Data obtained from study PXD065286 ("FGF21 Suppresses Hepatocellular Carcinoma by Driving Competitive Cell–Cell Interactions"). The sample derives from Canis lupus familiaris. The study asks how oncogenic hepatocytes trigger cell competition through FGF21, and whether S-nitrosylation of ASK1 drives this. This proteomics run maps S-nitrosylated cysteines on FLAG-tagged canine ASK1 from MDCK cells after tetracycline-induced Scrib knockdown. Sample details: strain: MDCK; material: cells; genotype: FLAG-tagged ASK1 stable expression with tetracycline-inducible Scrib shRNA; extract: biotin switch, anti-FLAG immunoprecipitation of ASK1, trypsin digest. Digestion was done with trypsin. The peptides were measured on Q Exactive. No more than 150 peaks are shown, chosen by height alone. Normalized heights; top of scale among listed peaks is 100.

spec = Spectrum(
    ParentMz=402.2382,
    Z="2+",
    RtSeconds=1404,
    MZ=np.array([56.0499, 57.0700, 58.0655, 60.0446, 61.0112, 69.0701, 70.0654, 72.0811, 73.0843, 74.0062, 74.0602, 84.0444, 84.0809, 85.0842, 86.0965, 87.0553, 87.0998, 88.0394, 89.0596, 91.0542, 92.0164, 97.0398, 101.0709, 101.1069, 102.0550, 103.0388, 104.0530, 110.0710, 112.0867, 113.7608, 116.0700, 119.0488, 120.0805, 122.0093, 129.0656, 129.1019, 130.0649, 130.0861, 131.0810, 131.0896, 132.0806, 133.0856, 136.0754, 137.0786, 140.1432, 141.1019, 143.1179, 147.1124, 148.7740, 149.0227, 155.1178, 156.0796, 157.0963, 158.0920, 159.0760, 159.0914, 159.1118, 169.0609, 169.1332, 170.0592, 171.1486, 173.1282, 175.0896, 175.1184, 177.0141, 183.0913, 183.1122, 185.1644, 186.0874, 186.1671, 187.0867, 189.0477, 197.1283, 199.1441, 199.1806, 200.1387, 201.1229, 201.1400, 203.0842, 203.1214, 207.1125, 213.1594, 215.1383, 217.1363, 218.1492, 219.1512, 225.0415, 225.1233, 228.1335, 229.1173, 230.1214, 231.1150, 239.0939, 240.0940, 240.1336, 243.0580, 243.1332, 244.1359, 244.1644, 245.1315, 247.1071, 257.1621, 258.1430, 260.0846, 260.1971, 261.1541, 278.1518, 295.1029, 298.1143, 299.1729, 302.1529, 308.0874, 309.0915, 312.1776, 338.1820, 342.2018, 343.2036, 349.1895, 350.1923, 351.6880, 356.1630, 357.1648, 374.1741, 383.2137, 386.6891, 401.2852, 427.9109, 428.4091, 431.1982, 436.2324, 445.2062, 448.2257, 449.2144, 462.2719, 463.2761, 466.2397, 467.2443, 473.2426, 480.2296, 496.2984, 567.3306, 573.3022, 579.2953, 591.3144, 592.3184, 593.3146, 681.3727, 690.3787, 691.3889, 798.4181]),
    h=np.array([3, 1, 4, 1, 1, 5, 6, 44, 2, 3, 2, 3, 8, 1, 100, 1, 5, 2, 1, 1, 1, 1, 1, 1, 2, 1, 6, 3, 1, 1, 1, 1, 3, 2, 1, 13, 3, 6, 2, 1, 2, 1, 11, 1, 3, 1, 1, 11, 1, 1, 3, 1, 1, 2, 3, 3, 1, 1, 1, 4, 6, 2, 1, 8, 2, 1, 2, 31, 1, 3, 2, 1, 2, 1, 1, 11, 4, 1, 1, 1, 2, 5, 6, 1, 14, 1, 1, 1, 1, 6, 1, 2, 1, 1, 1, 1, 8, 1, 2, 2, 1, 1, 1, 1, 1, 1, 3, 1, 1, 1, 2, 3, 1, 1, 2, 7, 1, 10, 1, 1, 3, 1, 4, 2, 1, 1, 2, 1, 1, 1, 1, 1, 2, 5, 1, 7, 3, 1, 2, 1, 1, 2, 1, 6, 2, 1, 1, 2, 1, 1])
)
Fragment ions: y1 +K (147.1124); y2 +A (218.1492); y3 +M (349.1895); y4 +L (462.2719); y5 +E (591.3144); y6 +V (690.3787); b2 +IV (213.1594); b3 +E (342.2018); y1-H2O (129.1019); y1-NH3 (130.0861); y2-H2O (200.1387); y2-NH3 (201.1229); y5-H2O (573.3022); a2 (185.1644); internal MA-CO (175.0896); internal MA (203.0842); internal EL-CO (215.1383); internal LM-CO (217.1363); internal EL-H2O (225.1233); internal VE (229.1173); internal EL (243.1332); internal LM (245.1315); internal ELM-H2O (356.1630); internal ELM (374.1741); internal VELM (473.2426); immonium V (72.0811); immonium E-H2O (84.0444); immonium K-NH3 (84.0809); immonium L/I (86.0965); immonium K (101.1069); immonium E (102.0550); immonium M (104.0530); immonium V 13C (73.0843); immonium K-NH3 13C (85.0842); immonium L/I 13C (87.0998); y1-NH3 13C (131.0896); a2 13C (186.1671); y2-H2O 13C (201.1400); y2 13C (219.1512); internal VE 13C (230.1214); internal EL 13C (244.1359); b3 13C (343.2036); y3 13C (350.1923); internal ELM-H2O 13C (357.1648); y4 13C (463.2761); y5 13C (592.3184)
Top candidate: IVELMAK, 0.99
Formula: C36H66N8O10S
Bonds covered: 6 of 6
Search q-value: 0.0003
Species: Canis lupus
Precursor neutral mass: 802.462 Da
Residues the ladder does not order: none